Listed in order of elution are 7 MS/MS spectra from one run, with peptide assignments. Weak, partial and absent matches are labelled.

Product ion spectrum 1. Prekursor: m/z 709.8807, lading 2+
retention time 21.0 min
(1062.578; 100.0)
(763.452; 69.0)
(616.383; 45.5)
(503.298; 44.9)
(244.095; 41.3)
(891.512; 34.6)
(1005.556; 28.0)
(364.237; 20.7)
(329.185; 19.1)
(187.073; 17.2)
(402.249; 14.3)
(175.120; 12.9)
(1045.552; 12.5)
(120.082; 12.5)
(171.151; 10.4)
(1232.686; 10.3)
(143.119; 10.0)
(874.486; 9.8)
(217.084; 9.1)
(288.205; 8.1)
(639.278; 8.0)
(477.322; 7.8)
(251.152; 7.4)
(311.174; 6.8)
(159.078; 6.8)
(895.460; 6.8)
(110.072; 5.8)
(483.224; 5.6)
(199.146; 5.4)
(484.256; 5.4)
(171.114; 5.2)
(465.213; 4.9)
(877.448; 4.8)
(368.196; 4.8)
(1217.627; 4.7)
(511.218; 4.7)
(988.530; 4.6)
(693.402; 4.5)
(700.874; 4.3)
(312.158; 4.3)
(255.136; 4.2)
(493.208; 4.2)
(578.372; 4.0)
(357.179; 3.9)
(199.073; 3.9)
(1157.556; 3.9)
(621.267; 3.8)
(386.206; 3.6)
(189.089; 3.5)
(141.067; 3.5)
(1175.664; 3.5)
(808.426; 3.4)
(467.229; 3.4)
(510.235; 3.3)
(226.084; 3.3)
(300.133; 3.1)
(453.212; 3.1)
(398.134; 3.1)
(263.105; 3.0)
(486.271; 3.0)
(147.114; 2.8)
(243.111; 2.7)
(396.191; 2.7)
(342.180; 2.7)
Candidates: no reliable match

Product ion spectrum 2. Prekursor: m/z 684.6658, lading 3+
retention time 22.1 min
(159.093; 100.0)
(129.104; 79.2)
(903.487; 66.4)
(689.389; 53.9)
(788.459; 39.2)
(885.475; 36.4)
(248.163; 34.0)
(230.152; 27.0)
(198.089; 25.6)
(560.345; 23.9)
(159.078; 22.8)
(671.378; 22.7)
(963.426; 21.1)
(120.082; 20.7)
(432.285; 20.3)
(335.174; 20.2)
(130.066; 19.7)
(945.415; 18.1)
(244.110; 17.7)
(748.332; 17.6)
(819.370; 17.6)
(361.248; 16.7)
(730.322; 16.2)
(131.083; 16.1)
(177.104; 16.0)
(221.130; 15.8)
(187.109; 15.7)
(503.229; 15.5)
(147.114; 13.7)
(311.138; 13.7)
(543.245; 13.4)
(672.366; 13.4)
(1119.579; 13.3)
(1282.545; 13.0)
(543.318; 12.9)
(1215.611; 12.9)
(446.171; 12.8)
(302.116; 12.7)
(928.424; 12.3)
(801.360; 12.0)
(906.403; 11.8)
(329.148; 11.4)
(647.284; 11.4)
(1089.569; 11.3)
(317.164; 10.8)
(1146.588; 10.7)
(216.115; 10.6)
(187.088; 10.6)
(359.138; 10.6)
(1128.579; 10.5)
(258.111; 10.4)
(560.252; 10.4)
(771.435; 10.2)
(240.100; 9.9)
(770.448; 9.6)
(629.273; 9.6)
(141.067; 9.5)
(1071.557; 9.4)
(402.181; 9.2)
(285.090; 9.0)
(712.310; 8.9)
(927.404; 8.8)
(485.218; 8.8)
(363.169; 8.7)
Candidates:
- GTGFGT(-18.01)GSTASGWDVEQALTK 80%
Peak assignments:
* 147.114 = y1
* 248.163 = y2
* 361.248 = y3
* 432.285 = y4
* 560.345 = y5
* 689.389 = y6
* 788.459 = y7
* 903.487 = y8
* 1089.569 = y9
* 1146.588 = y10
* 159.078 = b2
* 363.169 = b4
* 503.229 = b6
* 560.252 = b7
* 647.284 = b8
* 748.332 = b9
* 819.370 = b10
* 906.403 = b11
* 963.426 = b12
* 129.104 = y1-H2O
* 230.152 = y2-H2O
* 543.318 = y5-NH3
* 671.378 = y6-H2O
* 672.366 = y6-NH3
* 770.448 = y7-H2O
* 771.435 = y7-NH3
* 885.475 = y8-H2O
* 1071.557 = y9-H2O
* 1128.579 = y10-H2O
* 1215.611 = y11-H2O
* 141.067 = b2-H2O
* 198.089 = b3-H2O
* 402.181 = b5-H2O
* 485.218 = b6-H2O
* 629.273 = b8-H2O
* 730.322 = b9-H2O
* 801.360 = b10-H2O
* 945.415 = b12-H2O
* 131.083 = a2
* 335.174 = a4
* 216.115 = internal GW-CO
* 240.100 = internal EQ-H2O
* 244.110 = internal GW
* 258.111 = internal EQ
* 302.116 = internal WD
* 311.138 = internal EQA-H2O
* 329.148 = internal EQA
* 359.138 = internal GWD
* 446.171 = internal SGWD
* 120.082 = F immonium
* 159.093 = W immonium

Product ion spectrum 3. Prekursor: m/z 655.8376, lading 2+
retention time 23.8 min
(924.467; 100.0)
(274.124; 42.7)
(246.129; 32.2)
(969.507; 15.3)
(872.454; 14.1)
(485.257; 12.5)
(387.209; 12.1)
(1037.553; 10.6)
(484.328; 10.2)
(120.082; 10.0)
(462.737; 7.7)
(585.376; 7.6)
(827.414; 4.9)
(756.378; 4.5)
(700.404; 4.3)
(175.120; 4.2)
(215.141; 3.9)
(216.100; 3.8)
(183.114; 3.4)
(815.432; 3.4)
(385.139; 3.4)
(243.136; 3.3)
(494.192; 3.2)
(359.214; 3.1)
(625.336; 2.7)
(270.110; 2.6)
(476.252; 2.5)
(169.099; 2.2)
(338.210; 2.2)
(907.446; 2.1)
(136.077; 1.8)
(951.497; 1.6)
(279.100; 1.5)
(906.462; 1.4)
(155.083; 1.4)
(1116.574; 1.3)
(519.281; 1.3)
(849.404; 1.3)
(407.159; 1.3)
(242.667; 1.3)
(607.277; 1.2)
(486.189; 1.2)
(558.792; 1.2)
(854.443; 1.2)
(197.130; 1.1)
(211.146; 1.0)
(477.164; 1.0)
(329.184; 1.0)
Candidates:
- C(+57.02)LIPAMSSYLR 99%
Modified residues: carbamidomethylation on C1; Explained intensity: 66%; Bond coverage: 6 of 10; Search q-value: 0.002; Stretches of unproven order: C1-L2, S7-L10
Peak assignments:
* 175.120 = y1
* 625.336 = y5
* 756.378 = y6
* 827.414 = y7
* 924.467 = y8
* 462.737 = y8²⁺
* 1037.553 = y9
* 519.281 = y9²⁺
* 274.124 = b2
* 387.209 = b3
* 906.462 = y8-H2O
* 907.446 = y8-NH3
* 246.129 = a2
* 359.214 = a3
* 169.099 = internal PA
* 211.146 = internal IP
* 136.077 = Y immonium

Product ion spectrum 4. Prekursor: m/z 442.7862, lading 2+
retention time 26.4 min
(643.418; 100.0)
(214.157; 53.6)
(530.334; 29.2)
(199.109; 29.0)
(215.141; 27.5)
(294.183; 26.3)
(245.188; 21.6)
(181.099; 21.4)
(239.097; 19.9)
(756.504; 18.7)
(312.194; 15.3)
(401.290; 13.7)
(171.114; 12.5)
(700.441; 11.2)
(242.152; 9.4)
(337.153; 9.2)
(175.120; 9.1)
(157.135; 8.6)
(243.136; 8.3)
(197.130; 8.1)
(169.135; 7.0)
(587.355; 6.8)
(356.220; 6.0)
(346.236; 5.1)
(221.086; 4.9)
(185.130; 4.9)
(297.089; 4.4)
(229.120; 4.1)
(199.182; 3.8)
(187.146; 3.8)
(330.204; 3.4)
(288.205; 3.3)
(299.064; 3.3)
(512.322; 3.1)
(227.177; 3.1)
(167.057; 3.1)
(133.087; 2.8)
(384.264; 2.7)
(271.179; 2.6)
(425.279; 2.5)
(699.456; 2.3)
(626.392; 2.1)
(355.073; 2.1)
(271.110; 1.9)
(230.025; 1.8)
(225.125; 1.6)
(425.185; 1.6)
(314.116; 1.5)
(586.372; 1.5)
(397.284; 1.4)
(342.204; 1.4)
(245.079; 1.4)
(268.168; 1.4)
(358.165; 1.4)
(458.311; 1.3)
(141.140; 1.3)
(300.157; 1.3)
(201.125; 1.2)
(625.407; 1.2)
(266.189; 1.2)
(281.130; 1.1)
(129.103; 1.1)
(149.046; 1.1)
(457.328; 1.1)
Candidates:
- (+57.02)-ALLELLR 75%
Peak assignments:
* 175.120 = y1
* 288.205 = y2
* 401.290 = y3
* 530.334 = y4
* 643.418 = y5
* 756.504 = y6
* 242.152 = b2
* 271.179 = y2-NH3
* 384.264 = y3-NH3
* 512.322 = y4-H2O
* 625.407 = y5-H2O
* 626.392 = y5-NH3
* 214.157 = a2
* 199.182 = internal LL-CO
* 215.141 = internal LE-CO
* 225.125 = internal LE-H2O
* 227.177 = internal LL
* 243.136 = internal LE
* 356.220 = internal LLE

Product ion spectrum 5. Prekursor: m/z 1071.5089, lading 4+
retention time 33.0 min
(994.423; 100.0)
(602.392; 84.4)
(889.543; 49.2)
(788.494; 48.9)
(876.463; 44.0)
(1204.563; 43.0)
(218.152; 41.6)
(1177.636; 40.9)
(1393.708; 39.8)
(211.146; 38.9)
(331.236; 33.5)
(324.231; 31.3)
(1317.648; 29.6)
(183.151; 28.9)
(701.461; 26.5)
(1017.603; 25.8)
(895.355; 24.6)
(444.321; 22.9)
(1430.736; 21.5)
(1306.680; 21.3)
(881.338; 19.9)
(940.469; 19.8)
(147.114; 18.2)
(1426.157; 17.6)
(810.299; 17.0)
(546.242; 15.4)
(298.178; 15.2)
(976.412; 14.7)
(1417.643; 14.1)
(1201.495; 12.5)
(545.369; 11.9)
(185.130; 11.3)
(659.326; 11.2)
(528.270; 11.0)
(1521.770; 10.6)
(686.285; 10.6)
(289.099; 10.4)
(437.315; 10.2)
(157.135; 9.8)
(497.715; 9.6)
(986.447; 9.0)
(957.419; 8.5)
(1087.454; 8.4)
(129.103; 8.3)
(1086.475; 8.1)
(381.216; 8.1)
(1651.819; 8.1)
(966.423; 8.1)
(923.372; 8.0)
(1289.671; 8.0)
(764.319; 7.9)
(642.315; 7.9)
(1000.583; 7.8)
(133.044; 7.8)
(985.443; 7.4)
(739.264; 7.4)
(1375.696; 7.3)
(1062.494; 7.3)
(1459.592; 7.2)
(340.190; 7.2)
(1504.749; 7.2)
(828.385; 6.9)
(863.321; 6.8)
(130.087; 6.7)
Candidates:
- AIASC(+57.02)TC(+57.02)MVPLLLPLSTEN(+0.98)GEEEDEQSEC(+57.02)QTSVGTLLAK selected as M+1 60%
- AIASC(+57.02)TC(+57.02)MVPLLLPLSTENGEEEDEQSEC(+57.02)QTSVGTLLAK selected as M+2 25%
Peak assignments (best match):
* 147.114 = y1
* 218.152 = y2
* 331.236 = y3
* 444.321 = y4
* 545.369 = y5
* 602.392 = y6
* 701.461 = y7
* 788.494 = y8
* 889.543 = y9
* 1017.603 = y10
* 1177.636 = y11
* 1306.680 = y12
* 1393.708 = y13
* 1521.770 = y14
* 185.130 = b2
* 764.319 = b7
* 895.355 = b8
* 994.423 = b9
* 1204.563 = b11
* 1317.648 = b12
* 1430.736 = b13
* 129.103 = y1-H2O
* 130.087 = y1-NH3
* 1000.583 = y10-NH3
* 1375.696 = y13-H2O
* 1504.749 = y14-NH3
* 1417.643 = y26-H2O²⁺
* 976.412 = b9-H2O
* 157.135 = a2
* 966.423 = a9
* 183.151 = internal PL-CO
* 211.146 = internal PL
* 289.099 = internal C(+57.02)Q
* 298.178 = internal PLS
* 324.231 = internal PLL
* 437.315 = internal PLLL
* 528.270 = internal PLSTE
* 133.044 = C(cam) immonium

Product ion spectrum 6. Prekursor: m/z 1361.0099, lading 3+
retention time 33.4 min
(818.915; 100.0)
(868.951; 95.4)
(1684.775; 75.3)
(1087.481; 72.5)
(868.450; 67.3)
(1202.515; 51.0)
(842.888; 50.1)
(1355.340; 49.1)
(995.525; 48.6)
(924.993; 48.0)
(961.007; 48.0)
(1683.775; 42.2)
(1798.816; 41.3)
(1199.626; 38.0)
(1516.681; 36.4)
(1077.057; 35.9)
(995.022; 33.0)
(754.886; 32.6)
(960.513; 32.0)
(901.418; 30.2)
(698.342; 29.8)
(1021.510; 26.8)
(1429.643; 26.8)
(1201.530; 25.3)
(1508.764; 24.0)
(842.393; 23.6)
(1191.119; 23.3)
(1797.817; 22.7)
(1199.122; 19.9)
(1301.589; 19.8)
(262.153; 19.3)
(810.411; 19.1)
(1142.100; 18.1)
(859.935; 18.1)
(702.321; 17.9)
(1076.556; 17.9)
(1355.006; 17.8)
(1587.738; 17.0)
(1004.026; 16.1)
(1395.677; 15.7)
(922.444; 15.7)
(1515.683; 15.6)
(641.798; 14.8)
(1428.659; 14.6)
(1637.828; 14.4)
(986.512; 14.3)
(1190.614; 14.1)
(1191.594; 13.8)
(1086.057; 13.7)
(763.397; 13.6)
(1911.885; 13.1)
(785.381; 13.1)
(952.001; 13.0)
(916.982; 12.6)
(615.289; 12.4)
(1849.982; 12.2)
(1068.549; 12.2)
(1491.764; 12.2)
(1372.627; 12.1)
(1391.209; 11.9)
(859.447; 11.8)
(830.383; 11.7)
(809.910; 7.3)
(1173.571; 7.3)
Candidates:
- QRLEEEHVTC(+57.02)LLQVLASYINPASGAVN(+0.98)GEAQSSHESR 90%
Modified residues: carbamidomethylation on C10 and deamidation on N27; Explained intensity: 84%; Bond coverage: 25 of 36; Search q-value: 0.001; Stretches of unproven order: Q1-E6, T9-C10, P21-A22, G28-E29, S33-E35, S36-R37
Peak assignments:
* 262.153 = y2
* 615.289 = y5
* 702.321 = y6
* 830.383 = y7
* 901.418 = y8
* 1087.481 = y10
* 1202.515 = y11
* 1301.589 = y12
* 1372.627 = y13
* 1429.643 = y14
* 1516.681 = y15
* 1684.775 = y17
* 842.888 = y17²⁺
* 1798.816 = y18
* 1911.885 = y19
* 1173.571 = y23²⁺
* 785.381 = b6
* 922.444 = b7
* 1021.510 = b8
* 641.798 = b10²⁺
* 1395.677 = b11
* 698.342 = b11²⁺
* 1508.764 = b12
* 754.886 = b12²⁺
* 818.915 = b13²⁺
* 868.450 = b14²⁺
* 924.993 = b15²⁺
* 960.513 = b16²⁺
* 1004.026 = b17²⁺
* 1142.100 = b19²⁺
* 1199.122 = b20²⁺
* 1391.209 = y27-H2O²⁺
* 809.910 = b13-H2O²⁺
* 810.411 = b13-NH3²⁺
* 859.447 = b14-H2O²⁺
* 859.935 = b14-NH3²⁺
* 952.001 = b16-NH3²⁺
* 995.022 = b17-H2O²⁺
* 995.525 = b17-NH3²⁺
* 1076.556 = b18-H2O²⁺
* 1077.057 = b18-NH3²⁺
* 1190.614 = b20-NH3²⁺
* 1355.006 = parent-H2O³⁺
* 1355.340 = parent-NH3³⁺
* 868.951 = b14²⁺ 13C
* 961.007 = b16²⁺ 13C
* 1191.119 = b20-NH3²⁺ 13C
* 1199.626 = b20²⁺ 13C

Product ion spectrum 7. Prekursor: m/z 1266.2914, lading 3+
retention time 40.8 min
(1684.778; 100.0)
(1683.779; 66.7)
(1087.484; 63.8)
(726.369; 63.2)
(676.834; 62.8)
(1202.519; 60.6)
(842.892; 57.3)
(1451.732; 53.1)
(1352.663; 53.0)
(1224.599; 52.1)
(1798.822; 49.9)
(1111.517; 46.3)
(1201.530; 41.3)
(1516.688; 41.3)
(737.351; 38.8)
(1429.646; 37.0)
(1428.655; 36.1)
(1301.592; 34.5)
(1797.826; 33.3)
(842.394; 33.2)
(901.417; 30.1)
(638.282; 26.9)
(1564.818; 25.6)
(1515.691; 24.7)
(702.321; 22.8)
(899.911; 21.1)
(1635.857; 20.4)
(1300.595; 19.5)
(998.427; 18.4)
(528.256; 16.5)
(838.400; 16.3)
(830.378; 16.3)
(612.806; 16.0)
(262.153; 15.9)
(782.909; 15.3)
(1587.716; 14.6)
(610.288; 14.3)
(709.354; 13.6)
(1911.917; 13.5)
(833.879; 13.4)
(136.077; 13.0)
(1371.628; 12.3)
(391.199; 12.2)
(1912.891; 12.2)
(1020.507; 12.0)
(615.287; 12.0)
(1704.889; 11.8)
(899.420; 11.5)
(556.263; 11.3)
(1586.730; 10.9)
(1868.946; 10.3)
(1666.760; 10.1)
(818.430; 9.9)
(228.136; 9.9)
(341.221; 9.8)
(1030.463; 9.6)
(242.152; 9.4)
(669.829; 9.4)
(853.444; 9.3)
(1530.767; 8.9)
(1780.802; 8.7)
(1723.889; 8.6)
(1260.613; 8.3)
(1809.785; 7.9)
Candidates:
- LEEEHVTC(+57.02)LLQVLASYINPASGAVNGEAQSSHESR selected as M+1 80%
- LEEEHVTC(+57.02)LLQVLASYIN(+0.98)PASGAVNGEAQSSHESR 10%
Peak assignments (best match):
* 262.153 = y2
* 391.199 = y3
* 528.256 = y4
* 615.287 = y5
* 702.321 = y6
* 830.378 = y7
* 901.417 = y8
* 1030.463 = y9
* 1087.484 = y10
* 1201.530 = y11
* 1300.595 = y12
* 1371.628 = y13
* 1428.655 = y14
* 1515.691 = y15
* 1586.730 = y16
* 1683.779 = y17
* 842.394 = y17²⁺
* 1797.826 = y18
* 899.420 = y18²⁺
* 638.282 = b5
* 737.351 = b6
* 838.400 = b7
* 998.427 = b8
* 1111.517 = b9
* 556.263 = b9²⁺
* 1224.599 = b10
* 612.806 = b10²⁺
* 1352.663 = b11
* 676.834 = b11²⁺
* 1451.732 = b12
* 726.369 = b12²⁺
* 1564.818 = b13
* 782.909 = b13²⁺
* 1635.857 = b14
* 818.430 = b14²⁺
* 1666.760 = y17-NH3
* 833.879 = y17-NH3²⁺
* 1780.802 = y18-NH3
* 1704.889 = b15-H2O
* 610.288 = a5
* 709.354 = a6
* 228.136 = internal QV
* 242.152 = internal LQ
* 341.221 = internal LQV
* 136.077 = Y immonium
* 842.892 = y17²⁺ 13C
* 1301.592 = y12 13C
* 1429.646 = y14 13C
* 1516.688 = y15 13C
* 1684.778 = y17 13C
* 1798.822 = y18 13C

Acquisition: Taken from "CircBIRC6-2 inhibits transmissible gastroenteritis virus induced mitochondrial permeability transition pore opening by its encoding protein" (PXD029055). This one is from Sus scrofa domesticus. Recorded for this sample: strain: IPEC-J2; material: cells; genotype: overexpression of Flag-BIRC6-236aa; treatment: TGEV infection; dose: 1 MOI; time: 12 h after infection. The sample was digested using trypsin. The instrument was Orbitrap Fusion Lumos, and the fragmentation method was HCD.